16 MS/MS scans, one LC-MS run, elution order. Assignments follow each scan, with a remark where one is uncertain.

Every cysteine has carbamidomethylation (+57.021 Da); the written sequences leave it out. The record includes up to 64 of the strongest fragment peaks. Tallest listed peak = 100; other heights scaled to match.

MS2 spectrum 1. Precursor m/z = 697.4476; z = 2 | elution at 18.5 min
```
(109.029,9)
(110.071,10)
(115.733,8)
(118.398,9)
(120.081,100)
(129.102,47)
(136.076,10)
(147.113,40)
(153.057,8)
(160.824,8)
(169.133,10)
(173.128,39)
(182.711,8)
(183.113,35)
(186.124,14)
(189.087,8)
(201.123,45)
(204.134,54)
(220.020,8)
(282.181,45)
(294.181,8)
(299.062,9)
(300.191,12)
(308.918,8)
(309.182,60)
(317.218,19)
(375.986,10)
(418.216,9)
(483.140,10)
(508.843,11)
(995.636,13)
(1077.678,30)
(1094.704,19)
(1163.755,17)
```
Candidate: VTVVAARPGLIIGK
Estimated confidence: 0.90
Annotated peaks:
| m/z | ion |
|---|---|
| 129.10 | y1-H2O |
| 147.11 | y1 |
| 173.13 | a2 |
| 183.11 | b2-H2O |
| 186.12 | y2-H2O |
| 201.12 | b2 |
| 204.13 | y2 |
| 282.18 | b3-H2O |
| 300.19 | b3 |
| 317.22 | y3 |
| 995.64 | y10 |
| 1077.68 | b11 |
| 1094.70 | y11 |

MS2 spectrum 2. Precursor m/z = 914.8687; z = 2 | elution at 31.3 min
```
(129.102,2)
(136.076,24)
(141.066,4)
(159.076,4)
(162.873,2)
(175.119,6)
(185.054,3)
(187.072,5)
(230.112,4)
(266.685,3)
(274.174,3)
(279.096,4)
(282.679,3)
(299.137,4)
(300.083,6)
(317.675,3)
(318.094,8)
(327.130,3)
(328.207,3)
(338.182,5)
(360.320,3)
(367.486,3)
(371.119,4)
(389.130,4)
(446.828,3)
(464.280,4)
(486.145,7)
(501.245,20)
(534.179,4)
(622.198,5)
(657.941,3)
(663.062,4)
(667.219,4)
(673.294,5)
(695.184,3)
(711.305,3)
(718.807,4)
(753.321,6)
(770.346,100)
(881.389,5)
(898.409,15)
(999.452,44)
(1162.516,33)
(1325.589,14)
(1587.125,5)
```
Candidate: ADDSDYYTQPGDYYR
Estimated confidence: 0.99
Annotated peaks:
| m/z | ion |
|---|---|
| 136.08 | Y immonium |
| 159.08 | a2 |
| 175.12 | y1 |
| 187.07 | b2 |
| 230.11 | int TQ |
| 279.10 | int DY |
| 300.08 | int DDS-H2O |
| 318.09 | int DDS |
| 338.18 | y2 |
| 371.12 | b4-H2O |
| 389.13 | b4 |
| 486.15 | b5-H2O |
| 501.25 | y3 |
| 667.22 | b6 |
| 673.29 | y5 |
| 753.32 | y6-NH3 |
| 770.35 | y6 |
| 898.41 | y7 |
| 999.45 | y8 |
| 1162.52 | y9 |
| 1325.59 | y10 |

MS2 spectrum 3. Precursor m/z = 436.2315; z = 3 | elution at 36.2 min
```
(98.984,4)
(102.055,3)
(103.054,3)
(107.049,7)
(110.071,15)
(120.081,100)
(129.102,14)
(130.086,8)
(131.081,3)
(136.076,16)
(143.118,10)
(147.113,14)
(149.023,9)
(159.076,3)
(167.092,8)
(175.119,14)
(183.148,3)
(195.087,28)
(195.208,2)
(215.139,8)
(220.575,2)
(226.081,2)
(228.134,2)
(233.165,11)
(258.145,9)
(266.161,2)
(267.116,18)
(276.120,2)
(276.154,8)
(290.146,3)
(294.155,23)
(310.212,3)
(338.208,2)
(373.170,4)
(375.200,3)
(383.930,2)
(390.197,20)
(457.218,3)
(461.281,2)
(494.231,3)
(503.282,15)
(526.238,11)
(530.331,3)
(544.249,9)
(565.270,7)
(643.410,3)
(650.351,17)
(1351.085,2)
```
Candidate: GHVYSLFINEK
Estimated confidence: 0.99
Annotated peaks:
| m/z | ion |
|---|---|
| 102.06 | E immonium |
| 110.07 | H immonium |
| 120.08 | F immonium |
| 129.10 | y1-H2O |
| 130.09 | y1-NH3 |
| 136.08 | Y immonium |
| 147.11 | y1 |
| 167.09 | a2 |
| 195.09 | b2 |
| 228.13 | int IN |
| 258.15 | y2-H2O |
| 266.16 | a3 |
| 276.15 | y2 |
| 294.16 | b3 |
| 373.17 | y3-NH3 |
| 375.20 | int FIN |
| 390.20 | y3 |
| 457.22 | b4 |
| 503.28 | y4 |
| 526.24 | b5-H2O |
| 544.25 | b5 |
| 650.35 | y5 |

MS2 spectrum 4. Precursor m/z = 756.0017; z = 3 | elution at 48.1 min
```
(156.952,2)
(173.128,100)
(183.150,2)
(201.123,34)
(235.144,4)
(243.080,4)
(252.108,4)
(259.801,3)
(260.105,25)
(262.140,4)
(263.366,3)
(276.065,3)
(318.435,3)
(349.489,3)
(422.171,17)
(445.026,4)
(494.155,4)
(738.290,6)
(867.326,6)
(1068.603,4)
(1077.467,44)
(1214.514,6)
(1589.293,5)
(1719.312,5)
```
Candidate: SIMQTYDVNHPLECGVCDK
Estimated confidence: 0.90
Annotated peaks:
| m/z | ion |
|---|---|
| 173.13 | a2 |
| 201.12 | b2 |
| 252.11 | int NH |
| 260.11 | int MQ |
| 262.14 | y2 |
| 276.07 | int CD |
| 422.17 | y3 |
| 738.29 | y6 |
| 867.33 | y7 |
| 1077.47 | y9 |
| 1214.51 | y10 |

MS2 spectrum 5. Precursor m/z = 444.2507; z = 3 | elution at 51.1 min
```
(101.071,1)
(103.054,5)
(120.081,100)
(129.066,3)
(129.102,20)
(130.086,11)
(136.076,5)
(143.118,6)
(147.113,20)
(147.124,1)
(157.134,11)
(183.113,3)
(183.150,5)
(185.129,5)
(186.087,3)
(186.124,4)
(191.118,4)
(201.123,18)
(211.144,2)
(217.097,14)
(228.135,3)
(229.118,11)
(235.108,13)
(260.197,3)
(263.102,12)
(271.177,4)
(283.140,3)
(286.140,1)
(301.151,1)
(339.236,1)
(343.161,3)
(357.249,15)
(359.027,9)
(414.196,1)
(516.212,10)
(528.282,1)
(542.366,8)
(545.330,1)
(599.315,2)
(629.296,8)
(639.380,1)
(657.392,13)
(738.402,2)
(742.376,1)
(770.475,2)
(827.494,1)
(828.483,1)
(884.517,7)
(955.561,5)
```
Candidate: FDLAGGLDGKPIK
Estimated confidence: 0.99
Annotated peaks:
| m/z | ion |
|---|---|
| 101.07 | int AG-CO |
| 120.08 | F immonium |
| 129.07 | int AG |
| 129.10 | y1-H2O |
| 130.09 | y1-NH3 |
| 147.11 | y1 |
| 157.13 | int LA-CO |
| 183.15 | int PI-CO |
| 185.13 | int LA |
| 186.09 | int AGG |
| 186.12 | int GK |
| 201.12 | int DL-CO |
| 211.14 | int PI |
| 228.14 | int GGL |
| 229.12 | int DL |
| 235.11 | a2 |
| 260.20 | y2 |
| 263.10 | b2 |
| 286.14 | int GLD |
| 301.15 | int DGK |
| 339.24 | y3-H2O |
| 343.16 | int GGLD |
| 357.25 | y3 |
| 542.37 | y5 |
| 639.38 | y6-H2O |
| 657.39 | y6 |
| 770.48 | y7 |
| 827.49 | y8 |
| 884.52 | y9 |
| 955.56 | y10 |

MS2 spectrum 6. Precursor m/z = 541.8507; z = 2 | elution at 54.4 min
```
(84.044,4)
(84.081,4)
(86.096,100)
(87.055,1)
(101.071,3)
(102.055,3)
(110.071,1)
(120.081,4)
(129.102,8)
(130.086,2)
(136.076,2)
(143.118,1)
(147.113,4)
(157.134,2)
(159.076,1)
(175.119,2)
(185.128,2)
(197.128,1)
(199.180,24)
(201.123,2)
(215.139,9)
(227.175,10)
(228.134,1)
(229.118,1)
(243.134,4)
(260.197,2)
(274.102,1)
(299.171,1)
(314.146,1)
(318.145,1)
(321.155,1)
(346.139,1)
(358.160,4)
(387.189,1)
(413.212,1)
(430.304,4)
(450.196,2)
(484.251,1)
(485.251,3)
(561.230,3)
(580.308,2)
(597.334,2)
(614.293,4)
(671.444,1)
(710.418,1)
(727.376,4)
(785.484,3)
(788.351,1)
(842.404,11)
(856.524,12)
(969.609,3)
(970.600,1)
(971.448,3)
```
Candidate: ILANQLGIIK
Estimated confidence: 0.65
Lower-ranked matches: ILANQLGILK, probability 0.35
Annotated peaks, assuming the first:
| m/z | ion |
|---|---|
| 84.04 | Q-NH3 immonium |
| 84.08 | K-NH3 immonium |
| 86.10 | L/I immonium |
| 87.06 | N immonium |
| 101.07 | Q immonium |
| 129.10 | y1-H2O |
| 130.09 | y1-NH3 |
| 147.11 | y1 |
| 157.13 | int LA-CO |
| 185.13 | int LA |
| 199.18 | a2 |
| 227.18 | b2 |
| 260.20 | y2 |
| 299.17 | int LAN |
| 314.15 | int ANQ |
| 413.21 | int NQLG |
| 430.30 | y4 |
| 671.44 | y6 |
| 710.42 | b7 |
| 785.48 | y7 |
| 856.52 | y8 |
| 969.61 | y9 |
Likely interfering peptide: LEDIEFYR, 2+, precursor 542.77. Ions: y1 175.12, b2 243.13, b3 358.16, y3 485.25, y4 614.29, y5 727.38, y6 842.40, y7 971.45

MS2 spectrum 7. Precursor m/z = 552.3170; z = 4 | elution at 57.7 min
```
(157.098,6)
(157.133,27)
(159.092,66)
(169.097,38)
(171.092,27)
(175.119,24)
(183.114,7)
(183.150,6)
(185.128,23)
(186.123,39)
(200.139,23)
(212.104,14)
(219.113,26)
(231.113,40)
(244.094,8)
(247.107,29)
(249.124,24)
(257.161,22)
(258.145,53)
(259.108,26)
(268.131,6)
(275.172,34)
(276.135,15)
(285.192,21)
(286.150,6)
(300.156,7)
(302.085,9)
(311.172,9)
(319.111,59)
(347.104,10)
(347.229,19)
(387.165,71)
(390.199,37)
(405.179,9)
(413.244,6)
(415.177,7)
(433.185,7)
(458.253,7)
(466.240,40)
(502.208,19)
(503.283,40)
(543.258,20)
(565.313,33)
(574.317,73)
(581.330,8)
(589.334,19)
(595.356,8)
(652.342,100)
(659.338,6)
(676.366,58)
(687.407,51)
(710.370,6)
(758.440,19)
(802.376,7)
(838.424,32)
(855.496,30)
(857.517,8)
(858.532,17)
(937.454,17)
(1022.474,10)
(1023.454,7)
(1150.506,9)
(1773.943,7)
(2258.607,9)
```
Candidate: VGKPNVDKIEGLTPAIAIDQK
Estimated confidence: 0.99
Annotated peaks:
| m/z | ion |
|---|---|
| 157.10 | b2 |
| 183.11 | b4-NH3 2+ |
| 257.16 | y2-H2O |
| 258.15 | y2-NH3 |
| 275.17 | y2 |
| 285.19 | b3 |
| 300.16 | int IEG |
| 311.17 | int PNV |
| 390.20 | y3 |
| 503.28 | y4 |
| 574.32 | y5 |
| 581.33 | int PAIAID |
| 595.36 | b6 |
| 687.41 | y6 |
| 758.44 | y7 |
| 855.50 | y8 |

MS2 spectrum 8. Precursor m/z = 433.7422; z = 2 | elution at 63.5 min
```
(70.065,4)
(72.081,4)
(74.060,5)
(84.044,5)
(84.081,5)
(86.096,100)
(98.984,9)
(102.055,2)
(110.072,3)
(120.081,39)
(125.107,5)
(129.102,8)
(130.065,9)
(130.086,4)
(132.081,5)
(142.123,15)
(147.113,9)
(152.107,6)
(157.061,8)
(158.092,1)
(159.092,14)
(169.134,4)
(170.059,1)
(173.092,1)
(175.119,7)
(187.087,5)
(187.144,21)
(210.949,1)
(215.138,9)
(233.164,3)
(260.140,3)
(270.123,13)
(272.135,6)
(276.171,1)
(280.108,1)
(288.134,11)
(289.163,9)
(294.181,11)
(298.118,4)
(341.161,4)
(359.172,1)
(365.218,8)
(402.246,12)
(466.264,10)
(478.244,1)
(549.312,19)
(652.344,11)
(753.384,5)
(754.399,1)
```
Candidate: LTWTAFK
Estimated confidence: 0.99
Annotated peaks:
| m/z | ion |
|---|---|
| 74.06 | T immonium |
| 84.08 | K-NH3 immonium |
| 86.10 | L/I immonium |
| 120.08 | F immonium |
| 129.10 | y1-H2O |
| 130.09 | y1-NH3 |
| 147.11 | y1 |
| 159.09 | W immonium |
| 173.09 | int TA |
| 187.14 | a2 |
| 215.14 | b2 |
| 260.14 | int TW-CO |
| 270.12 | int TW-H2O |
| 276.17 | y2-H2O |
| 288.13 | int TW |
| 294.18 | y2 |
| 341.16 | int WTA-H2O |
| 359.17 | int WTA |
| 365.22 | y3 |
| 466.26 | y4 |
| 652.34 | y5 |
| 753.38 | y6 |

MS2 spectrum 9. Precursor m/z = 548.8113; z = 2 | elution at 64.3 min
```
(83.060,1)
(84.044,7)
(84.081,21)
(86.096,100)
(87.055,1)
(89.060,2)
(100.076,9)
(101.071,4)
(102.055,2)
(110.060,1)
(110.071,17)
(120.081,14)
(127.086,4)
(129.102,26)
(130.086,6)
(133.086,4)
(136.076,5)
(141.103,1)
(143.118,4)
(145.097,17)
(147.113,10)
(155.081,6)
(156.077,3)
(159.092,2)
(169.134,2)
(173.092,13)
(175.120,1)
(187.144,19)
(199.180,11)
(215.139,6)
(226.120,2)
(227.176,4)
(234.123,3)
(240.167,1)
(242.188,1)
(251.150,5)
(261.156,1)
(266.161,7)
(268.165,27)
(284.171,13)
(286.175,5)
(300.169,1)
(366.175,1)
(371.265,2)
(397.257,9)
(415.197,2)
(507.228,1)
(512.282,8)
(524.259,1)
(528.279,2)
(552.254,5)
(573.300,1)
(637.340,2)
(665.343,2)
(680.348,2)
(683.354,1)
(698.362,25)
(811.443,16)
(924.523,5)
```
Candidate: ATLLWDLHK
Estimated confidence: 0.99
Annotated peaks:
| m/z | ion |
|---|---|
| 84.08 | K-NH3 immonium |
| 86.10 | L/I immonium |
| 110.07 | H immonium |
| 129.10 | y1-H2O |
| 130.09 | y1-NH3 |
| 145.10 | a2 |
| 147.11 | y1 |
| 155.08 | b2-H2O |
| 159.09 | W immonium |
| 173.09 | b2 |
| 187.14 | int TL-CO |
| 199.18 | int LL-CO |
| 215.14 | int TL |
| 227.18 | int LL |
| 251.15 | int LH |
| 266.16 | y2-H2O |
| 268.17 | b3-H2O |
| 284.17 | y2 |
| 286.18 | b3 |
| 300.17 | int LW |
| 366.18 | int DLH |
| 397.26 | y3 |
| 415.20 | int LWD |
| 512.28 | y4 |
| 528.28 | int LLWD |
| 552.25 | int WDLH |
| 680.35 | y5-H2O |
| 698.36 | y5 |
| 811.44 | y6 |
| 924.52 | y7 |

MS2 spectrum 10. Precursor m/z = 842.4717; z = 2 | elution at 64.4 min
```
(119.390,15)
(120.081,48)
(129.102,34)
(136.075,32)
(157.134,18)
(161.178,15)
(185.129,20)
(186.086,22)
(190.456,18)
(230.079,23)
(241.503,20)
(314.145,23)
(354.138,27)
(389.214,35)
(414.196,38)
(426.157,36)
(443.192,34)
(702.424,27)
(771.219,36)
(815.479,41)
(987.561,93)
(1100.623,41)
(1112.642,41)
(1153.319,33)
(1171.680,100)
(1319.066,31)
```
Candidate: IANDVAIAVDQLGTRK
Estimated confidence: 0.90
Annotated peaks:
| m/z | ion |
|---|---|
| 129.10 | y1-H2O |
| 157.13 | a2 |
| 185.13 | b2 |
| 414.20 | b4 |
| 702.42 | y6 |
| 987.56 | y9 |
| 1100.62 | y10 |
| 1171.68 | y11 |

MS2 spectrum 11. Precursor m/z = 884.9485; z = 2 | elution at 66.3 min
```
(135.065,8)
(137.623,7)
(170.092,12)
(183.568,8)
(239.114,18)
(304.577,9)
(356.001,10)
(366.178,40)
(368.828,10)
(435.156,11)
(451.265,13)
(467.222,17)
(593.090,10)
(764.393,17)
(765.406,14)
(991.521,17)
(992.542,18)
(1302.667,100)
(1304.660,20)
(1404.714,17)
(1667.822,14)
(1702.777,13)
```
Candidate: IDHTPVDNLPTDLYR
Estimated confidence: 0.90
Annotated peaks:
| m/z | ion |
|---|---|
| 239.11 | int HT |
| 366.18 | b3 |
| 451.27 | y3 |
| 467.22 | b4 |
| 764.39 | y6 |
| 991.52 | y8 |
| 1302.67 | y11 |

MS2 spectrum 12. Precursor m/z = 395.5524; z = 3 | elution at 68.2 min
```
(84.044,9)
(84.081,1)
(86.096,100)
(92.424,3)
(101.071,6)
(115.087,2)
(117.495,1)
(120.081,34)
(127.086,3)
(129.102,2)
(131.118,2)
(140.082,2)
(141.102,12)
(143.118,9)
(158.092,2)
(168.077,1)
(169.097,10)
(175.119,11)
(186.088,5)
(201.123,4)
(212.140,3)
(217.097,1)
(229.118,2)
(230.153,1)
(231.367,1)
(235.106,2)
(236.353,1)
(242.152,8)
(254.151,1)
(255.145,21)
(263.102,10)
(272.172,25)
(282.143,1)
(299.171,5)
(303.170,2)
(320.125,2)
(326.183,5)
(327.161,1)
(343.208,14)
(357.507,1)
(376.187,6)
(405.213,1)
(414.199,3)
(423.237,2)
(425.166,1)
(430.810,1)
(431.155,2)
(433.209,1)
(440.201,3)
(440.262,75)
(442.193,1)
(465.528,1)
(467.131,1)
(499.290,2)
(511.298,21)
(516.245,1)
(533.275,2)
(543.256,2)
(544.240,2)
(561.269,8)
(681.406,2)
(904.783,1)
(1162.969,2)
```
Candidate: FDLQGIAPAPR
Estimated confidence: 0.99
Annotated peaks:
| m/z | ion |
|---|---|
| 84.04 | Q-NH3 immonium |
| 86.10 | L/I immonium |
| 101.07 | Q immonium |
| 120.08 | F immonium |
| 141.10 | int AP-CO |
| 158.09 | y1-NH3 |
| 169.10 | int AP |
| 175.12 | y1 |
| 186.09 | int QG |
| 201.12 | int DL-CO |
| 229.12 | int DL |
| 235.11 | a2 |
| 242.15 | int LQ |
| 255.15 | y2-NH3 |
| 263.10 | b2 |
| 272.17 | y2 |
| 299.17 | int LQG |
| 326.18 | y3-NH3 |
| 343.21 | y3 |
| 376.19 | b3 |
| 414.20 | int DLQG |
| 423.24 | y4-NH3 |
| 440.26 | y4 |
| 511.30 | y5 |
| 533.28 | a5 |
| 543.26 | b5-H2O |
| 544.24 | b5-NH3 |
| 561.27 | b5 |
| 681.41 | y7 |

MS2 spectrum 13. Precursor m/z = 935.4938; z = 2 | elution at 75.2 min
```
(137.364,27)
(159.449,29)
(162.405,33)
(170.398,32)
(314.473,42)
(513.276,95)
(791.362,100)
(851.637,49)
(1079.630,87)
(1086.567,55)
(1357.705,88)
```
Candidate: QRLDYDFTLSLTNRK
Estimated confidence: 0.60
Annotated peaks:
| m/z | ion |
|---|---|
| 513.28 | b4 |
| 791.36 | b6 |
| 1079.63 | y9 |
| 1357.71 | y11 |

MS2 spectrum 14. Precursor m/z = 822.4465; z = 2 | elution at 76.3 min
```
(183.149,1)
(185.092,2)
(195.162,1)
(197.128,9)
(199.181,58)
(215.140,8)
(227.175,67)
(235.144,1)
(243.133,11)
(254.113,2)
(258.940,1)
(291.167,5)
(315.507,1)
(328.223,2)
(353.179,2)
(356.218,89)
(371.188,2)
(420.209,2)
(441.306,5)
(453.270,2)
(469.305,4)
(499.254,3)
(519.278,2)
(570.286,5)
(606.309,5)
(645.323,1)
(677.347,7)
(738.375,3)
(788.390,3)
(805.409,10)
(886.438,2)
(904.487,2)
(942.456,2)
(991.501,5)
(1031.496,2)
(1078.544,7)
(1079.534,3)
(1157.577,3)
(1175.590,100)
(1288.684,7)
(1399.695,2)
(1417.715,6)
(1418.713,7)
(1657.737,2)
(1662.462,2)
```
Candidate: IIEIPSSVQASVEGSK
Estimated confidence: 0.99
Annotated peaks:
| m/z | ion |
|---|---|
| 185.09 | int PS |
| 199.18 | a2 |
| 215.14 | int IE-CO |
| 227.18 | b2 |
| 243.13 | int IE |
| 291.17 | y3 |
| 328.22 | a3 |
| 356.22 | b3 |
| 420.21 | y4 |
| 441.31 | a4 |
| 453.27 | int IEIP |
| 469.31 | b4 |
| 499.25 | int PSSVQ |
| 519.28 | y5 |
| 570.29 | int PSSVQA |
| 606.31 | y6 |
| 677.35 | y7 |
| 805.41 | y8 |
| 991.50 | y10 |
| 1078.54 | y11 |
| 1157.58 | y12-H2O |
| 1175.59 | y12 |
| 1288.68 | y13 |
| 1399.70 | y14-H2O |
| 1417.72 | y14 |
| 1418.71 | y14 13C |

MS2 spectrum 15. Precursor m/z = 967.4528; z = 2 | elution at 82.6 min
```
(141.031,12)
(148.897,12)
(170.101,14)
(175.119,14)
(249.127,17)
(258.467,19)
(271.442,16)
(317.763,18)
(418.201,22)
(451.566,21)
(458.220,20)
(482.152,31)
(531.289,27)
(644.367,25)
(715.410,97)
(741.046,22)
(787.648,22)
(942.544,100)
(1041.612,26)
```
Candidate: ENDTGSCEVQVALLNER
Estimated confidence: 0.90
Annotated peaks:
| m/z | ion |
|---|---|
| 175.12 | y1 |
| 418.20 | y3 |
| 531.29 | y4 |
| 644.37 | y5 |
| 715.41 | y6 |
| 942.54 | y8 |
| 1041.61 | y9 |

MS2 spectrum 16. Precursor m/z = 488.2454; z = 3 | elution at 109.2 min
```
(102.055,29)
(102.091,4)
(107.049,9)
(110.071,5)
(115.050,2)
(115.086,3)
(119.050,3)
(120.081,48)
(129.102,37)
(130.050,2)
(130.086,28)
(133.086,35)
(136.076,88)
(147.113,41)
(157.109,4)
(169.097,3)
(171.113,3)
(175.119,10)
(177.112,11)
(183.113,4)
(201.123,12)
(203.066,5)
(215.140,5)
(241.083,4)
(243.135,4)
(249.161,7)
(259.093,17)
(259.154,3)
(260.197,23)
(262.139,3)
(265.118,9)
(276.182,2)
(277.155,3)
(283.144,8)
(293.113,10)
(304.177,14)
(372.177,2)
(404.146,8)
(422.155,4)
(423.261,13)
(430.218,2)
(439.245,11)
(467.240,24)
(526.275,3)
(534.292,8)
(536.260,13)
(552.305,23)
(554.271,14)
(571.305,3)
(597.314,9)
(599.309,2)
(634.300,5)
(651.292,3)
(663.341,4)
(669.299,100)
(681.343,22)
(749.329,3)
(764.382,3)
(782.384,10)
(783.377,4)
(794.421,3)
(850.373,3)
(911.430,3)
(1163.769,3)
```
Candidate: RFYSDLEEYLK
Estimated confidence: 0.99
Annotated peaks:
| m/z | ion |
|---|---|
| 102.06 | E immonium |
| 120.08 | F immonium |
| 129.10 | y1-H2O |
| 130.09 | y1-NH3 |
| 136.08 | Y immonium |
| 147.11 | y1 |
| 203.07 | int SD |
| 215.14 | int LE-CO |
| 241.08 | int EE-H2O |
| 243.14 | int LE |
| 249.16 | int YL-CO |
| 259.09 | int EE |
| 260.20 | y2 |
| 265.12 | int EY-CO |
| 276.18 | a2 |
| 277.16 | int YL |
| 293.11 | int EY |
| 304.18 | b2 |
| 372.18 | int LEE |
| 404.15 | int EEY-H2O |
| 422.16 | int EEY |
| 423.26 | y3 |
| 439.25 | a3 |
| 467.24 | b3 |
| 526.28 | a4 |
| 534.29 | y4-H2O |
| 536.26 | b4-H2O |
| 552.31 | y4 |
| 554.27 | b4 |
| 651.29 | b5-H2O |
| 663.34 | y5-H2O |
| 669.30 | b5 |
| 681.34 | y5 |
| 782.38 | b6 |
| 911.43 | b7 |

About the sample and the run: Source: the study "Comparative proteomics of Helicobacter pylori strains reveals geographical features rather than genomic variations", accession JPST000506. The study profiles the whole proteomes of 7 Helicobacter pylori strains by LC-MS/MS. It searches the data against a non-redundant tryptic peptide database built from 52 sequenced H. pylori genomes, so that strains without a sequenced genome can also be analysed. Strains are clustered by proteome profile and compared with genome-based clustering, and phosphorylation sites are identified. Experimental condition: organism: Helicobacter pylori. Enzymatic digestion was performed using trypsin.